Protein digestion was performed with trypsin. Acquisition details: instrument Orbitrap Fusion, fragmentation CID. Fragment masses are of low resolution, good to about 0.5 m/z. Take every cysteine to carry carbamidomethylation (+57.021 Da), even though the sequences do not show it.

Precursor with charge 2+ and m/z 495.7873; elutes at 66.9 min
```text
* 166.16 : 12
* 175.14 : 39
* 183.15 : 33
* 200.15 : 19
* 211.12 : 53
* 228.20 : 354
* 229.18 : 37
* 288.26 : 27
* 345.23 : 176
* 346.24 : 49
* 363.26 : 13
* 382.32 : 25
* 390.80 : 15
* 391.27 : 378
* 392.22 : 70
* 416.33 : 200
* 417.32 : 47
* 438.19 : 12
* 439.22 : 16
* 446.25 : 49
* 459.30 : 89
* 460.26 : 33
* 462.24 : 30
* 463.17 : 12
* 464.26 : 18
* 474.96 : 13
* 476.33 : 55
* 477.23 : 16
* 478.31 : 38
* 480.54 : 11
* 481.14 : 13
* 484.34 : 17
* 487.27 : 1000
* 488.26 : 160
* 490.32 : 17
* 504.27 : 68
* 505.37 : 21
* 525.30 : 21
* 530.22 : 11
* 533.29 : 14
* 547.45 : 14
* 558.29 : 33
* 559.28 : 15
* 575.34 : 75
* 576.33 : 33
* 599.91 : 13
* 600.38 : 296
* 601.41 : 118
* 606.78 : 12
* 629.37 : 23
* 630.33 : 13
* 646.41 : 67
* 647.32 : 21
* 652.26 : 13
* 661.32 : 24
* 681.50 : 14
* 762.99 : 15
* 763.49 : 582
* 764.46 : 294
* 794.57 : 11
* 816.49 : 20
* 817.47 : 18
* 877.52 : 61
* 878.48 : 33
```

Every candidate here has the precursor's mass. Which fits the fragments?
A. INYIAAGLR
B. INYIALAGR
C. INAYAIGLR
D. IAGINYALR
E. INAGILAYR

INYIAAGLR, choice A.

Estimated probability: 99%
Matched peaks: y1 (175.14) | y2 (288.26) | y3 (345.23) | y4 (416.33) | y6 (600.38) | y7 (763.49) | y7++ (382.32) | y8 (877.52) | b2 (228.20) | b3 (391.27) | b4 (504.27) | b5 (575.34) | b6 (646.41) | b2-NH3 (211.12) | b5-NH3 (558.29) | b6-NH3 (629.37) | a4 (476.33) | b3 iso1 (392.22) | y4 iso1 (417.32) | b4 iso1 (505.37) | b5-NH3 iso1 (559.28) | b5 iso1 (576.33) | y6 iso1 (601.41) | b6 iso1 (647.32) | y7 iso1 (764.46) | y8 iso1 (878.48)